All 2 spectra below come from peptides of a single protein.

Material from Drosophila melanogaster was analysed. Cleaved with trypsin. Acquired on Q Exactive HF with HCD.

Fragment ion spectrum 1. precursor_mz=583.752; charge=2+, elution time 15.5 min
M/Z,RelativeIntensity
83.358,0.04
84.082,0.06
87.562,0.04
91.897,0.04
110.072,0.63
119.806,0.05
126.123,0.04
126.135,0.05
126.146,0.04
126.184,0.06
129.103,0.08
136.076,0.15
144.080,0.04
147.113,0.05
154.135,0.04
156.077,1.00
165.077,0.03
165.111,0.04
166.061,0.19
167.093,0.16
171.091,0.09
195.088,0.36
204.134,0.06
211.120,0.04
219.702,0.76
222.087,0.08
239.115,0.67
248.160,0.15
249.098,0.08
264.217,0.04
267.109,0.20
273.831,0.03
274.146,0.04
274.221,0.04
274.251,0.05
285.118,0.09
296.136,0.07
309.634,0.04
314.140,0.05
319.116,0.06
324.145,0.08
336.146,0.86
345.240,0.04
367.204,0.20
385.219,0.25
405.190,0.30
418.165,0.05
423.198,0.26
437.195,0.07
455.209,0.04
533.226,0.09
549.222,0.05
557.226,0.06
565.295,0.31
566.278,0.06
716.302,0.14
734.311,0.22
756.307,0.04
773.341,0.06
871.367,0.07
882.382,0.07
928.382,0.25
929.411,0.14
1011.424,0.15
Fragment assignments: 156.077 y(1), 285.118 y(2), 549.222 y(4), 734.311 y(6), 871.367 y(7), 928.382 y(8), 533.226 y(9)++, 239.115 b(2), 296.136 b(3), 882.382 b(8), 1011.424 b(9), 267.109 y(2)-H2O, 716.302 y(6)-H2O, 211.120 a(2), 167.093 internal HG-CO, 195.088 internal HG, 110.072 immonium H, 136.076 immonium Y
Assignment: THGHGQTYEH [99%]

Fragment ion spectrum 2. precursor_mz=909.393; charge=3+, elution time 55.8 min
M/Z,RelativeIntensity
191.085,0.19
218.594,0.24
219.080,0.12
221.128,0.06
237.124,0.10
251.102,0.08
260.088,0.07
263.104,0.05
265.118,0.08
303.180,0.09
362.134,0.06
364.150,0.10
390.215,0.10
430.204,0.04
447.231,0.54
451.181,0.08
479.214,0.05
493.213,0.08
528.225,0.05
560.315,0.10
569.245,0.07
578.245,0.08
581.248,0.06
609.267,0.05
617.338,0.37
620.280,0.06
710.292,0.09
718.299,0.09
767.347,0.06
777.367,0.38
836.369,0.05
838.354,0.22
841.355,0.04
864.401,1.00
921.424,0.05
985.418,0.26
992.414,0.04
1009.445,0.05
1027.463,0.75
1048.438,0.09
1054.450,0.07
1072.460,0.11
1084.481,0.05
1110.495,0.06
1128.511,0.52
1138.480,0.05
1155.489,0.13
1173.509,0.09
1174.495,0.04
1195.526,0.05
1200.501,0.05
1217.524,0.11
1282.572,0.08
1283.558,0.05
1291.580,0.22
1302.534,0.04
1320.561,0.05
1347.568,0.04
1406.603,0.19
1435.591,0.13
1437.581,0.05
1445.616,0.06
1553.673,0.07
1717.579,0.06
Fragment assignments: 303.180 y(3), 390.215 y(4), 447.231 y(5), 560.315 y(6), 617.338 y(7), 777.367 y(8), 864.401 y(9), 1027.463 y(10), 1128.511 y(11), 1291.580 y(12), 1406.603 y(13), 1553.673 y(14), 219.080 b(2), 581.248 b(5), 710.292 b(6), 838.354 b(7), 985.418 b(8), 493.213 b(8)++, 1072.460 b(9), 1173.509 b(10), 1320.561 b(11), 1435.591 b(12), 718.299 b(12)++, 430.204 y(5)-NH3, 1009.445 y(10)-H2O, 1110.495 y(11)-H2O, 921.424 b(8)-CH4SO, 1054.450 b(9)-H2O, 1155.489 b(10)-H2O, 578.245 b(10)-H2O++, 841.355 b(14)-H2O++, 191.085 a(2), 237.124 internal YT-CO, 251.102 internal YS, 263.104 internal FD, 265.118 internal YT, 364.150 internal TFD, 451.181 internal STFD, 620.280 internal PQHEQ, 767.347 internal PQHEQF
Assignment: M(+15.99)APQHEQFSTFDYTYSC(+57.02)GIGSGAR [99%]

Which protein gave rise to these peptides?
Larval serum protein 1 alpha chain (Lsp1alpha, P11995).

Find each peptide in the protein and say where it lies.
THGHGQTYEH (223-232), MAPQHEQFSTFDYTYSCGIGSGAR (725-748).

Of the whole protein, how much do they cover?
covered=34; length=816 residues; coverage=4%